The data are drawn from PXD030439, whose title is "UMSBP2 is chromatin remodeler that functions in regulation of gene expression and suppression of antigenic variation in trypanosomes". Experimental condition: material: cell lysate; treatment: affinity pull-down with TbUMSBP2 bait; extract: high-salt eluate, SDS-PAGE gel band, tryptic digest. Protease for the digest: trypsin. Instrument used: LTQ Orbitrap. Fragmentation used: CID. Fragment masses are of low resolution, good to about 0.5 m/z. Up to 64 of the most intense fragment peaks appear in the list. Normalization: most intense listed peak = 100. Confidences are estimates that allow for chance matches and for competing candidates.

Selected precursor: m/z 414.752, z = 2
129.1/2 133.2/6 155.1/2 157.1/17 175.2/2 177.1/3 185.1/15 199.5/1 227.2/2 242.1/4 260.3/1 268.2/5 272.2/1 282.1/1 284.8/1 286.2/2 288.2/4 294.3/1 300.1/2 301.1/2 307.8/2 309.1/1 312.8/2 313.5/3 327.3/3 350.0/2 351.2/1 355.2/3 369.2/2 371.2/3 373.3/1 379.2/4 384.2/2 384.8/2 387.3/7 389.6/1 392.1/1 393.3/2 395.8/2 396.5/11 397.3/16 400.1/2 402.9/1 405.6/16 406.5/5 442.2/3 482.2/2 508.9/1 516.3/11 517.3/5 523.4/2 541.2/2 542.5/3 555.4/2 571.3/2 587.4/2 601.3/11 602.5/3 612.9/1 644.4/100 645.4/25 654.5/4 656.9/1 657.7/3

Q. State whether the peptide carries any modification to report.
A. No, none to report.

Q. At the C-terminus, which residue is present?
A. Arginine [R].

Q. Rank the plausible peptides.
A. ALGAEVIR (0.99)

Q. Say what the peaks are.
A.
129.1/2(unassigned) 133.2/6(unassigned) 155.1/2(unassigned) 157.1/17(a2 or y1-H2O) 175.2/2(y1) 177.1/3(unassigned) 185.1/15(b2) 199.5/1(unassigned) 227.2/2(unassigned) 242.1/4(b3) 260.3/1(unassigned) 268.2/5(unassigned) 272.2/1(unassigned) 282.1/1(unassigned) 284.8/1(unassigned) 286.2/2(unassigned) 288.2/4(y2) 294.3/1(unassigned) 300.1/2(unassigned) 301.1/2(unassigned) 307.8/2(unassigned) 309.1/1(unassigned) 312.8/2(unassigned) 313.5/3(unassigned) 327.3/3(unassigned) 350.0/2(unassigned) 351.2/1(unassigned) 355.2/3(unassigned) 369.2/2(unassigned) 371.2/3(unassigned) 373.3/1(unassigned) 379.2/4(y7(2+)) 384.2/2(unassigned) 384.8/2(unassigned) 387.3/7(y3) 389.6/1(unassigned) 392.1/1(unassigned) 393.3/2(unassigned) 395.8/2(unassigned) 396.5/11(unassigned) 397.3/16(unassigned) 400.1/2(unassigned) 402.9/1(unassigned) 405.6/16(p-H2O(2+)) 406.5/5(unassigned) 442.2/3(b5) 482.2/2(unassigned) 508.9/1(unassigned) 516.3/11(y4) 517.3/5(y4 iso1) 523.4/2(unassigned) 541.2/2(unassigned) 542.5/3(unassigned) 555.4/2(unassigned) 571.3/2(unassigned) 587.4/2(y5) 601.3/11(unassigned) 602.5/3(unassigned) 612.9/1(unassigned) 644.4/100(y6) 645.4/25(y6 iso1) 654.5/4(b7) 656.9/1(unassigned) 657.7/3(unassigned)